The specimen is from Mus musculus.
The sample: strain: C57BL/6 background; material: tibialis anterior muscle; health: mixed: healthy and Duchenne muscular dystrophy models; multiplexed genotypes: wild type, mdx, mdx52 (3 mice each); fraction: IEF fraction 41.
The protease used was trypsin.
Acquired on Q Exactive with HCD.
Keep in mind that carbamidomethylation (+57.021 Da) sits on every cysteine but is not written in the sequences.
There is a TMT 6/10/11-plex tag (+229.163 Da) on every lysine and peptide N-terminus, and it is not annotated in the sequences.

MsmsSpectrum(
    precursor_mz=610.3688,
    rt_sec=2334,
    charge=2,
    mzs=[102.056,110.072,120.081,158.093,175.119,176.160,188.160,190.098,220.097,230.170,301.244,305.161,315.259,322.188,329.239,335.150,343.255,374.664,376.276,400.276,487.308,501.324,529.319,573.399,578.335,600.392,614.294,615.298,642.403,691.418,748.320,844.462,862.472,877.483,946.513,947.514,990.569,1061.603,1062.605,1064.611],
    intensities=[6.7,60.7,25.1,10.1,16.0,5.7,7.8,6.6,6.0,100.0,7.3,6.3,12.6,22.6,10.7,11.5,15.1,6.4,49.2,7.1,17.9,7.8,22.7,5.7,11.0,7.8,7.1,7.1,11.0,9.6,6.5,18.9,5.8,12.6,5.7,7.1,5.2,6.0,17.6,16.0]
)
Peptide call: LGELSDK
Est. probability: 98%
Modified residues: only the fixed ones
Theoretical neutral mass: 1218.7225 Da
Precursor error: +0.4 ppm
Backbone bonds with an ion: 5 of 6
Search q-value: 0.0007
Protein match: Clathrin interactor 1 (Clint1, Q99KN9)
Precursor neutral mass: 1218.723 Da
Residues the ladder does not order: S5-D6
Interpreted peaks:
m/z 376.276: y1
m/z 578.335: y3
m/z 691.418: y4
m/z 877.483: y6
m/z 343.255: b1
m/z 400.276: b2
m/z 529.319: b3
m/z 642.403: b4
m/z 844.462: b6
m/z 315.259: a1
m/z 501.324: a3
m/z 102.056: E immonium
m/z 230.170: intact tag